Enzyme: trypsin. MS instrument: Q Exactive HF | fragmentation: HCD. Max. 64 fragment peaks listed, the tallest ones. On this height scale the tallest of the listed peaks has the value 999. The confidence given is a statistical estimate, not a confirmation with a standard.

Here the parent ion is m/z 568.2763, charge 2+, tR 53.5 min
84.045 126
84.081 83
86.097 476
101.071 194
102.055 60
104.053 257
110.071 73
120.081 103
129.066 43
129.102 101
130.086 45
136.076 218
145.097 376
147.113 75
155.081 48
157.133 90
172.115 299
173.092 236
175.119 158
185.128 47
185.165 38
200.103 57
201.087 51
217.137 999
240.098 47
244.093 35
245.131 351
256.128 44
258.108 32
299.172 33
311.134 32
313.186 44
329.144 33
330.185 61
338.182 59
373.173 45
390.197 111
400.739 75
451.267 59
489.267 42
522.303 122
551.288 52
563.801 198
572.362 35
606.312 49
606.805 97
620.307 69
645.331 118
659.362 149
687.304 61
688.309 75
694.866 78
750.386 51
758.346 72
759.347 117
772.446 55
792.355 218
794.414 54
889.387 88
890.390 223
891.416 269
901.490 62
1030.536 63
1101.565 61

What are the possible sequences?
MLVGDMVNEK 99%

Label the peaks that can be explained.
84.045 is imm(E-H2O), 84.081 is imm(K-NH3), 86.097 is imm(L/I), 102.055 is imm(E), 104.053 is imm(M), 129.102 is y1-H2O, 130.086 is y1-NH3, 147.113 is y1, 217.137 is a2, 245.131 is b2, 373.173 is y3-NH3, 390.197 is y3, 489.267 is y4, 620.307 is y5, 792.355 is y7, 891.416 is y8

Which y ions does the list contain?
y1, y3, y4, y5, y7 and y8.

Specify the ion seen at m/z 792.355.
Ion y7 is the peak at m/z 792.355: the last 7 residues (GDMVNEK), charge 1+.

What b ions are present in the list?
b2.

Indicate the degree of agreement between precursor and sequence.
The theoretical m/z is 568.2779, which gives an error of -2.9 ppm.